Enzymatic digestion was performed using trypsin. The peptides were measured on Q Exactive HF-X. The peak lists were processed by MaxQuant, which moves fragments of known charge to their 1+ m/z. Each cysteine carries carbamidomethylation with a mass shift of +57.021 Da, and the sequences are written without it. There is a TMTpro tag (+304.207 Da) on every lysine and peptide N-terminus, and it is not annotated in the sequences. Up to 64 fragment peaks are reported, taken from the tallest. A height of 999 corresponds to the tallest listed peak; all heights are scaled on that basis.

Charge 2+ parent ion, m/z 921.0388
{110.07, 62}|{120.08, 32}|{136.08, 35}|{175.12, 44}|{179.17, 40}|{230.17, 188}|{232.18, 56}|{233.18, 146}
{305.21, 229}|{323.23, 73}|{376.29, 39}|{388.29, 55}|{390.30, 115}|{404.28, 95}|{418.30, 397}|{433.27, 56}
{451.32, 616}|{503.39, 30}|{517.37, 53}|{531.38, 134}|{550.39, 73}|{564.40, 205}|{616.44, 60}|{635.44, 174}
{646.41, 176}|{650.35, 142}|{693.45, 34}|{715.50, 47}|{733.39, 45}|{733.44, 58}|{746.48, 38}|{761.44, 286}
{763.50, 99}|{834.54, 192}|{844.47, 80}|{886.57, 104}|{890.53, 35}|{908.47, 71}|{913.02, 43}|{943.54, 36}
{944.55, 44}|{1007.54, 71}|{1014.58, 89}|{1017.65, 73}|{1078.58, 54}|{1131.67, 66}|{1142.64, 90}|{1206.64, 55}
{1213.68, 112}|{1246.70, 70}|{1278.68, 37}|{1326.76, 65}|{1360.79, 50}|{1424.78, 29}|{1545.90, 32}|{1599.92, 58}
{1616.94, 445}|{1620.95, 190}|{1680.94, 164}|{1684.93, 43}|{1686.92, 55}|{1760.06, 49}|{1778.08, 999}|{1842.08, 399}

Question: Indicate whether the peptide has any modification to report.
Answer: Yes. Modification list: oxidation on M5.

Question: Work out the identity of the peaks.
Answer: 451.32 y1 +K, 564.40 y2 +L, 635.44 y3 +A, 763.50 y4 +Q, 834.54 y5 +A, 418.30 b1 +L, 531.38 b2 +I, 646.41 b3 +D, 761.44 b4 +D, 908.47 b5 +M[+15.9949], 1007.54 b6 +V, 1078.58 b7 +A, 1206.64 b8 +Q, 746.48 y4-NH3, 1131.67 y8-CH4SO, 1246.70 y9-CH4SO, 844.47 b5-CH4SO, 943.54 b6-CH4SO, 1014.58 b7-CH4SO, 1142.64 b8-CH4SO, 1213.68 b9-CH4SO, 1326.76 b10-CH4SO, 390.30 a1, 503.39 a2, 733.44 a4, 305.21 whole tag

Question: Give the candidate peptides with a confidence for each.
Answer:
1) LIDDM[+15.9949]VAQALK (0.99)

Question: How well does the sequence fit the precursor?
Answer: A theoretical m/z of 921.0385 puts the error at +0.3 ppm.